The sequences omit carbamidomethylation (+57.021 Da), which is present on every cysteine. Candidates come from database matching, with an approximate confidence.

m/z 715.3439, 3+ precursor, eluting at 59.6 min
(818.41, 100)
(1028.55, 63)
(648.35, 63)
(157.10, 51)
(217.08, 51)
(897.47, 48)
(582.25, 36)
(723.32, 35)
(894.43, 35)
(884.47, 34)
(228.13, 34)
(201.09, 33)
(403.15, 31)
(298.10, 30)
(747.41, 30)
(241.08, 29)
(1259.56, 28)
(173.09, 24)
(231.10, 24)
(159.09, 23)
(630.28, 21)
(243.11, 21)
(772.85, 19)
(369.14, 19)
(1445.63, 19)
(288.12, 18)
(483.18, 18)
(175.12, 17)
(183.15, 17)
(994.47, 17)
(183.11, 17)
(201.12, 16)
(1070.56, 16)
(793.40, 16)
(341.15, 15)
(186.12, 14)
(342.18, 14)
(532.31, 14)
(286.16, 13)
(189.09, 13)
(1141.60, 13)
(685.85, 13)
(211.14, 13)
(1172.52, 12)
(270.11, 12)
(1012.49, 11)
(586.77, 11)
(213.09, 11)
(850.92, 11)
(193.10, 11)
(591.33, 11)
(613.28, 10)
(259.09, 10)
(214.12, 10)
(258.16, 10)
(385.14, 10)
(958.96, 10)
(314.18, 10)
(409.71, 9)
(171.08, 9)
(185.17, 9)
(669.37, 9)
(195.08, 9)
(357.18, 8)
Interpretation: GVAESDSQTQAWHVGPTAFR (confidence 0.99)
Modified residues: none
Backbone bonds with an ion: 13 of 19
Organism: Paracoccus denitrificans
Measured neutral mass: 2143.010 Da
Order not fixed by the main ion series: G1-V2, S7-Q8, T9-Q10, P16-F19
Annotated peaks: b2 = 157.10; imm W = 159.09; y1 = 175.12; b3 = 228.13; int. AES-H2O = 270.11; int. AES = 288.12; b4 = 357.18; int. AESD = 403.15; y5 = 591.33; y6 = 648.35; y12(2+) = 685.85; y7 = 747.41; y14(2+) = 793.40; y15(2+) = 850.92; y8 = 884.47; y16(2+) = 894.43; y17(2+) = 958.96; y18(2+) = 994.47; y9 = 1070.56; y10 = 1141.60
Probably co-isolated: EEGANVVWSCDPMHGNTIK/3 at m/z 715.32, with b2 = 259.09; y5 = 532.31; y6 = 669.37; y8 = 897.47; y9 = 1012.49; y10 = 1172.52; y11 = 1259.56; y12 = 1445.63

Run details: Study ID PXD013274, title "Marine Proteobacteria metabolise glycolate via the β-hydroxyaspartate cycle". The sample was sourced from Paracoccus denitrificans PD1222. Sample details: strain: PD1222; material: cells; time: mid-exponential phase; extract: SDS lysate, tryptic peptides (SP3). Proteins were subjected to digestion with trypsin. The measurements were made on Q Exactive.